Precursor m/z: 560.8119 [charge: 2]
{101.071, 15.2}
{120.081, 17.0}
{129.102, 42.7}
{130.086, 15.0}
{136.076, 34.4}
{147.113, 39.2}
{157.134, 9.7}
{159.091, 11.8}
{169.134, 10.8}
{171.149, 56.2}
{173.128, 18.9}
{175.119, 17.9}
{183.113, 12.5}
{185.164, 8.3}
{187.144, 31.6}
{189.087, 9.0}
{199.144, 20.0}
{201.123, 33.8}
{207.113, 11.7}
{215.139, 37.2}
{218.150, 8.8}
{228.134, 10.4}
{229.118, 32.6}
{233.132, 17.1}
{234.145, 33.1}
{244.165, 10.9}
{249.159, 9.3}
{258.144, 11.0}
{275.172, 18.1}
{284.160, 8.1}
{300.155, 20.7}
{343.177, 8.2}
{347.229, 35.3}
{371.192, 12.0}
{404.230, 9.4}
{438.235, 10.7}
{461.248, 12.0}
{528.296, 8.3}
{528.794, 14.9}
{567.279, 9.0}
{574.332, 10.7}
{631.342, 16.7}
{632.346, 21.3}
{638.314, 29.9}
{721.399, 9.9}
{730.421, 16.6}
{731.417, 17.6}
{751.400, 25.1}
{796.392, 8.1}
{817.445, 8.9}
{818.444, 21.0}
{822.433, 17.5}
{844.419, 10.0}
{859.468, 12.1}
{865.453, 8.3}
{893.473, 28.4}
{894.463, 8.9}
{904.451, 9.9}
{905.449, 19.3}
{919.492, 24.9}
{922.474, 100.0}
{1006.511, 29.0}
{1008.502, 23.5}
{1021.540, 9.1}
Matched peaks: y1 175.119; y4 461.248; y5 574.332; y6 721.399; y8 865.453; y9 922.474; y10 1021.540; b2 199.144; b8 731.417; b9 818.444; y9-NH3 905.449; a2 171.149; imm Q 101.071; imm F 120.081
Rank 1: VVGGSFIASQR
Chance of being right: 0.99
Modified residues: none | Chemical formula: C49H81N15O15 | Theoretical neutral mass: 1119.6037 Da | Precursor error: +5.0 ppm | Backbone bonds with an ion: 9 of 10

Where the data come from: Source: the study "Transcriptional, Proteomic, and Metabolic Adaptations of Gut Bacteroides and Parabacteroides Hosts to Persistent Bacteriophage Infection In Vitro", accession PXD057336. Pellets and lyophilized supernatants were lysed in SDS/TEAB, reduced with DTT, alkylated with IAA and trypsin-digested on S-Trap columns. 1D nanoLC-MS/MS ran on a 75 cm C18 column with a 140 min gradient on an Orbitrap Exploris 480, top-15 DDA. Digestion was done with trypsin. Which instrument and fragmentation? Orbitrap Exploris 480 and HCD.